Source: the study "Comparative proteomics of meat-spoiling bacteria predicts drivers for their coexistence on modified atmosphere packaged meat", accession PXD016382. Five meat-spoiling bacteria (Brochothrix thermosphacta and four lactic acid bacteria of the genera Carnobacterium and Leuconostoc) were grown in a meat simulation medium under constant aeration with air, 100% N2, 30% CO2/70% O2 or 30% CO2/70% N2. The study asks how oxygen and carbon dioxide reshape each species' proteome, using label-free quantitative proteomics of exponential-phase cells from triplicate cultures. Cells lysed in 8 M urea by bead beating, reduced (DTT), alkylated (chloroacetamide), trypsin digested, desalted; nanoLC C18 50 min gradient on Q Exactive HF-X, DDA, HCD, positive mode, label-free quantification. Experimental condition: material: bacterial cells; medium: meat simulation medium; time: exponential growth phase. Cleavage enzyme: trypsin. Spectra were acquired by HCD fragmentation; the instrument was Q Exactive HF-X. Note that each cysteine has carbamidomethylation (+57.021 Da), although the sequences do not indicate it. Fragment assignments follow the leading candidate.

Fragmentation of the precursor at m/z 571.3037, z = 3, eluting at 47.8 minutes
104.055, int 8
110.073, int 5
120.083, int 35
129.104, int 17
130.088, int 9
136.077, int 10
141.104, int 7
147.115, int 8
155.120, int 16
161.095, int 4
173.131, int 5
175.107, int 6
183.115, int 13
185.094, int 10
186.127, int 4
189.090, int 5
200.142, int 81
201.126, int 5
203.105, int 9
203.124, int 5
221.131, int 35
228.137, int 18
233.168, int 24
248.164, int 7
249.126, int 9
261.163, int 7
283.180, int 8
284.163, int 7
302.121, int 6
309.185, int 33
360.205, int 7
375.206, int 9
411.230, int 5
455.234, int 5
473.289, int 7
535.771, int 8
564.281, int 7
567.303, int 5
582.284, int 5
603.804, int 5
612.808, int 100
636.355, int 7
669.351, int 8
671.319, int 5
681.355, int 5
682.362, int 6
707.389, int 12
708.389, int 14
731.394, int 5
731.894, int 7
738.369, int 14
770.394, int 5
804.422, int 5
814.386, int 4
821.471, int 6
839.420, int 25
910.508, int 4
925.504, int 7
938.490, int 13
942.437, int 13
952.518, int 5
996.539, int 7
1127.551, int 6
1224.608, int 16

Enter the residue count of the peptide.
It contains 15 residues.

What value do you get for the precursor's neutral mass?
Neutral mass = 3 × (m/z − 1.00728) = 1710.889 Da.

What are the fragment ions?
147.12 (y1 +K) | 248.16 (y2 +T) | 411.23 (y3 +Y) | 671.32 (y5 +ME) | 942.44 (y8 +GDV) | 535.77 (y9²⁺ +K) | 1127.55 (y10 +G) | 564.28 (y10²⁺) | 1224.61 (y11 +P) | 612.81 (y11²⁺) | 669.35 (y12²⁺ +I) | 228.14 (b2 +NI) | 375.21 (b3 +F) | 129.10 (y1-H2O) | 130.09 (y1-NH3) | 603.80 (y11-H2O²⁺) | 200.14 (a2) | 186.13 (int(GK)) | 233.17 (int(IF-CO)) | 261.16 (int(IF)) | 283.18 (int(PGK)) | 455.23 (int(PGKGD)) | 104.06 (imm. M) | 120.08 (imm. F) | 136.08 (imm. Y)

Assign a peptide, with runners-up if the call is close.
NIFIPGKGDVMEYTK (confidence 99%)

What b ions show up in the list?
b2 and b3.

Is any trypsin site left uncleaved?
The number of missed sites is 1: after K7.

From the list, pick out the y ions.
y1, y2, y3, y5, y8, y9, y10, y11 and y12.